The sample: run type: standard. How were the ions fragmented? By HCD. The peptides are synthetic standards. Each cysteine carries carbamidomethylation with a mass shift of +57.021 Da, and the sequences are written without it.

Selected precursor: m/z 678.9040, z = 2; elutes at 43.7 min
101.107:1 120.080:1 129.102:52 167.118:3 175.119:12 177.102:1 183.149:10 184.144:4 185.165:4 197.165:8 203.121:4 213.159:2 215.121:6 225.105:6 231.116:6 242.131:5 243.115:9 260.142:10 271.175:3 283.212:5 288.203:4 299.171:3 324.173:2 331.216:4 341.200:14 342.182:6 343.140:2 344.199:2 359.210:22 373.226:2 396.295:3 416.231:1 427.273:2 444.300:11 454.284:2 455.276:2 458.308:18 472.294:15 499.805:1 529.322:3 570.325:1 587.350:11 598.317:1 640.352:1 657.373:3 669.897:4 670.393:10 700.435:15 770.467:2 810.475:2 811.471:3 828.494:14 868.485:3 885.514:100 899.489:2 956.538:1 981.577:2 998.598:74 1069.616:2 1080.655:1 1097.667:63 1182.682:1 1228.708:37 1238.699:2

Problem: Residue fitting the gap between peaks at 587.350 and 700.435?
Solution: Gap of 113.085 observed, consistent with residue mass 113.084 for leucine or isoleucine (L/I).

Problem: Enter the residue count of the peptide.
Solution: Its length is 12 residues.

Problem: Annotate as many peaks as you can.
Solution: 175.119 -> y1 +R, 288.203 -> y2 +L, 458.308 -> y4 +GI, 587.350 -> y5 +E, 700.435 -> y6 +L, 828.494 -> y7 +Q, 885.514 -> y8 +G, 998.598 -> y9 +I, 499.805 -> y9^2, 1097.667 -> y10 +V, 1228.708 -> y11 +M, 260.142 -> b2 +KM, 359.210 -> b3 +V, 472.294 -> b4 +I, 657.373 -> b6 +GQ, 1069.616 -> b10, 1182.682 -> b11 +L, 271.175 -> y2-NH3, 570.325 -> y5-NH3, 810.475 -> y7-H2O, 811.471 -> y7-NH3, 868.485 -> y8-NH3, 981.577 -> y9-NH3, 242.131 -> b2-H2O, 243.115 -> b2-NH3, 341.200 -> b3-H2O, 342.182 -> b3-NH3, 454.284 -> b4-H2O, 640.352 -> b6-NH3, 101.107 -> a1, 331.216 -> a3, 444.300 -> a4, 669.897 -> prec-H2O^2, 670.393 -> prec-NH3^2, 185.165 -> int VI-CO, 203.121 -> int MV-CO, 213.159 -> int VI, 231.116 -> int MV, 299.171 -> int IGQ, 344.199 -> int MVI

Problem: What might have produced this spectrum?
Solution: KMVIGQLEGILR (confidence 99%)

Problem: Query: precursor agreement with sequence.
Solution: Calculation gives m/z 678.9052, hence an error of -1.8 ppm.

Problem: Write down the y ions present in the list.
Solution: y1, y2, y4, y5, y6, y7, y8, y9, y10 and y11.

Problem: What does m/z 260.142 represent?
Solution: Assignment for m/z 260.142: b2, i.e. the first 2 residues (KM), charge 1+.